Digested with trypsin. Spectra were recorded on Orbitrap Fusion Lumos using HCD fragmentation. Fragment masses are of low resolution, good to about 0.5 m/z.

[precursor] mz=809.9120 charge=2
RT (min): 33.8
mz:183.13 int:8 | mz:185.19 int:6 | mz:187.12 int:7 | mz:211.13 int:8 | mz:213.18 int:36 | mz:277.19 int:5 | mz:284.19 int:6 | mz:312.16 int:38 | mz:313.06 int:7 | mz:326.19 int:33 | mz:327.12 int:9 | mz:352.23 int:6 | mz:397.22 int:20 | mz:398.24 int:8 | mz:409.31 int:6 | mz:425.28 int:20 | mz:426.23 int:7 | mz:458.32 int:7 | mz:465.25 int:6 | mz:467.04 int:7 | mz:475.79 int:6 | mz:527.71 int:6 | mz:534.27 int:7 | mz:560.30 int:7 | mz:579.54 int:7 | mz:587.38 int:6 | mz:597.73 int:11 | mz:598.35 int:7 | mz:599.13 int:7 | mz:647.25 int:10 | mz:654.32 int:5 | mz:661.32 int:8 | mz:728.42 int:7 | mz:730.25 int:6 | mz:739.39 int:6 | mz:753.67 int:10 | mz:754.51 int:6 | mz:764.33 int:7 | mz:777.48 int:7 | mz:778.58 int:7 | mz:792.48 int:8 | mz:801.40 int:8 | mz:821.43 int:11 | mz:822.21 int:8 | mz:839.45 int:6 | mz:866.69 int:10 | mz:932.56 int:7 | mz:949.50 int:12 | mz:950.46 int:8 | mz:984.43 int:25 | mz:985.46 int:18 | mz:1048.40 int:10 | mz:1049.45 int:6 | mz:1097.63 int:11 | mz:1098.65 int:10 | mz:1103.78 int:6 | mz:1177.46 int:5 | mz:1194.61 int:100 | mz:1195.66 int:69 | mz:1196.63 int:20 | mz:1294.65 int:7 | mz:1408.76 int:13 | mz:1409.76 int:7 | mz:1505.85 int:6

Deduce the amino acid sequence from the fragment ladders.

With m/z 809.9120 and charge 2+, the precursor has a neutral mass of 1617.809 Da.

For the y series, read from the C-terminus and start from water plus a proton (19.018):
y(n) 560.30: +541.28 = an unassigned stretch
y(n) 661.32: +101.02 = T
y(n) 821.43: +160.11 = C(+57.02)
y(n) 984.43: +163.00 = Y
y(n) 1097.63: +113.20 = L/I
y(n) 1194.61: +96.98 = P
y(n) 1408.76: +214.15 = a gap consistent with D + V, or L/I + T
y(n) 1505.85: +97.09 = P
Whole peptide (MH+) minus the last y ion: 112.97 = L/I

b ladder as read from the N-terminus, with a proton (1.007) as the base:
b2 211.13: +210.12 = a gap consistent with L/I + P
b3 326.19: +115.06 = D
b4 425.28: +99.09 = V

Combined: LPDVPLYC(+57.02)T(541.28 Da). These steps give only the mass of each gap. Leu and Ile weigh the same, so both are written L.

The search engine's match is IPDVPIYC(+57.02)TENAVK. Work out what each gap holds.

- ENAVK: calculated 541.286, observed 541.28
Peptide mass: 1617.807 Da (calculated).

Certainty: very high, 99%
Assigned peaks:
a2: 183.13
b2: 211.13
b3: 326.19
a4: 397.22
b4: 425.28
b4 M+1: 426.23
y5: 560.30
y10^2+: 597.73
y11^2+: 647.25
y6: 661.32
y13^2+: 753.67
y7: 821.43
y8: 984.43
y8 M+1: 985.46
y9: 1097.63
y10: 1194.61
y10 M+1: 1195.66
y12: 1408.76
y12 M+1: 1409.76
y13: 1505.85